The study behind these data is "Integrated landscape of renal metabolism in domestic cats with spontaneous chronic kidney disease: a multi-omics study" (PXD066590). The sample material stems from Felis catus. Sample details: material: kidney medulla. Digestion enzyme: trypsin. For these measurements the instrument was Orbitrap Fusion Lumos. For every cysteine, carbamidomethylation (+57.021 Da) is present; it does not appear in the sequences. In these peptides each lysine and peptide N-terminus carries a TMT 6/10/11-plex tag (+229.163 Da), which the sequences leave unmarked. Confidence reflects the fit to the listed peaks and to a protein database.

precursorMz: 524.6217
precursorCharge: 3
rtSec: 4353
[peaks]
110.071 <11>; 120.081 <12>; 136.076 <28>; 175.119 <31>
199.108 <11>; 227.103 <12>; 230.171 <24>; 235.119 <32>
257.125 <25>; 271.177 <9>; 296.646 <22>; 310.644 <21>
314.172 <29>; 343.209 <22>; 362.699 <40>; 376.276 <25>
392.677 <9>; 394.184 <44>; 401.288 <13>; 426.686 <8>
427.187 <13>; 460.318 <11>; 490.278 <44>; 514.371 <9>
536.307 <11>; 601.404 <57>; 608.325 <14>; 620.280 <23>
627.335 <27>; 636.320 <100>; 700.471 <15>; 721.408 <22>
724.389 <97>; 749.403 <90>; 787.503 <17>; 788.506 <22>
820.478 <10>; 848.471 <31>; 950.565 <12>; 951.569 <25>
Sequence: YGGELVPHFPAR
Assignment confidence: very strong
Monoisotopic mass: 1570.8459 Da
Error: -1.7 ppm
Matched intensity: 62%
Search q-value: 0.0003
Source protein: Calponin-homology (CH) domain-containing protein (FLNB, A0ABI7YC43)
Protein positions: 1208-1219
Measured neutral mass: 1570.843 Da
Stretches of unproven order: Y1-E4, P10-A11
Annotated peaks: imm(H) (110.071); imm(F) (120.081); imm(Y) (136.076); y_1 (175.119); whole tag (230.171); int. PH (235.119); y_5++ (314.172); y_3 (343.209); y_6++ (362.699); y_4 (490.278); a_4 (608.325); y_5 (627.335); b_4 (636.320); a_5 (721.408); y_6 (724.389); b_5 (749.403); a_6 (820.478); b_6 (848.471)